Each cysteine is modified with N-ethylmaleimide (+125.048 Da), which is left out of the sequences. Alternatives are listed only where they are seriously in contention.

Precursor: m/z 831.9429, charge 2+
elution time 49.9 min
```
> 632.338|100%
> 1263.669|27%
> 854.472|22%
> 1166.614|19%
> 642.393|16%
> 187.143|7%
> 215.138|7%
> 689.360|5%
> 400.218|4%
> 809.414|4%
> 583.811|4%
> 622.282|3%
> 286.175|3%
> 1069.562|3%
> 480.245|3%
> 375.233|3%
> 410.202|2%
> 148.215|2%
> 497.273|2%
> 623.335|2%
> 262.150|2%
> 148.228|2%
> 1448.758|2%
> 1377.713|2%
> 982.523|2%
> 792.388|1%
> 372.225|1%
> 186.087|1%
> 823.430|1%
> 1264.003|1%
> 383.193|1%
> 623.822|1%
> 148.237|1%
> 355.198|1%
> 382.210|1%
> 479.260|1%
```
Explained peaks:
262.150,y2 +SR
375.233,y3 +L
642.393,y6 +PAV
854.472,y8 +PD
982.523,y9 +Q
1069.562,y10 +S
1166.614,y11 +P
583.811,y11++
1263.669,y12 +P
632.338,y12++
1377.713,y13 +N
689.360,y13++
1448.758,y14 +A
215.138,b2 +TL
286.175,b3 +A
400.218,b4 +N
497.273,b5 +P
809.414,b8 +PSQ
623.335,y12-H2O++
623.822,y12-NH3++
382.210,b4-H2O
383.193,b4-NH3
479.260,b5-H2O
480.245,b5-NH3
792.388,b8-NH3
187.143,a2
372.225,a4
823.430,precursor-NH3++
186.087,internal AN
410.202,internal PPSQ
622.282,internal PPSQPD
Top hit: TLANPPSQPDPAVLSR (confident, 99%)
Modified residues: none | Theoretical neutral mass: 1661.8737 Da | Precursor error: -1.5 ppm | Matched intensity: 97% | Bonds covered: 10 of 15 | Observed mass: 1661.871 Da | Specificity: one end was not made by the enzyme | Stretches of unproven order: T1-L2, P9-D10, P11-V13, S15-R16

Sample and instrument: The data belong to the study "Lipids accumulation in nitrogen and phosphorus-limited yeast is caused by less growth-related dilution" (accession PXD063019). The study covers Yarrowia lipolytica and Rhodotorula toruloides. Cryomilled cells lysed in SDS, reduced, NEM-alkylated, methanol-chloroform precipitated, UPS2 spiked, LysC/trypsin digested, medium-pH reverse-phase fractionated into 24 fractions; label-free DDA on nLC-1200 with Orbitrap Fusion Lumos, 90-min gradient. Conditions of this sample: strain: IFO0880; material: cells; method: label-free data-dependent acquisition, Orbitrap Fusion Lumos. The proteins underwent trypsin digestion. These are HCD spectra.